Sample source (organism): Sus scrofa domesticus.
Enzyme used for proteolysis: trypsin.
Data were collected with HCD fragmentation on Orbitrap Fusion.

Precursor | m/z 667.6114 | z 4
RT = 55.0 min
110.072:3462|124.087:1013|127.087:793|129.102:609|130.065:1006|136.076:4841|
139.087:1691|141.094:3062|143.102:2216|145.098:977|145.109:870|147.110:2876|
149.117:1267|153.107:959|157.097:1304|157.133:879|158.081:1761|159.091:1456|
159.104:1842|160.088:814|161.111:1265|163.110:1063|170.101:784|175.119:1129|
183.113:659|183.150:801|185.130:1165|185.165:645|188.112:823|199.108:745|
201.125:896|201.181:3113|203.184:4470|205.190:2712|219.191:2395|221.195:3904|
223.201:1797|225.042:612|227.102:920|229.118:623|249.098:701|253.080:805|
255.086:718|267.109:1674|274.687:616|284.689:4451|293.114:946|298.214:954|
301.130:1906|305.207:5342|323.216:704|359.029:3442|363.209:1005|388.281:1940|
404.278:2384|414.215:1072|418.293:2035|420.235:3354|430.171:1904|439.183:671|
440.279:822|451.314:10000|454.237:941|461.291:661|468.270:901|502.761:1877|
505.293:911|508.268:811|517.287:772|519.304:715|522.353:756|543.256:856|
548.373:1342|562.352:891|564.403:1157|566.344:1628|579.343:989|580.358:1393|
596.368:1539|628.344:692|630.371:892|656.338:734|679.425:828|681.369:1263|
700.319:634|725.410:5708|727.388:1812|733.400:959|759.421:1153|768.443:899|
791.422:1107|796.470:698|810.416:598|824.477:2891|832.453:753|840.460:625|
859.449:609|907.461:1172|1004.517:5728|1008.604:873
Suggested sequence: K(+304.21)YEVLALLYHEPPEDDK(+304.21)
Confidence: highly likely
Alternative assignments: none in contention
Molecular formula: C109[13C]14H191N27[15N]2O36
Intensity explained: 31%
Organism: Sus scrofa
Order not shown by the fragments: K1-Y2, L5-A6, L7-E11
Fragment assignments: 110.072 = imm(H) | 136.076 = imm(Y) | 298.214 = internal-LAL | 363.209 = b3++ | 414.215 = internal-LYH | 430.171 = internal-YHE | 439.183 = internal-PPED | 451.314 = y1+ | 454.237 = y5++ | 502.761 = y6++ | 543.256 = internal-LYHE | 566.344 = y2+ | 579.343 = b2-NH3+ | 596.368 = b2+ | 681.369 = y3+ | 725.410 = b3+ | 810.416 = y4+ | 824.477 = b4+ | 907.461 = y5+ | 1004.517 = y6+ | 1008.604 = b6+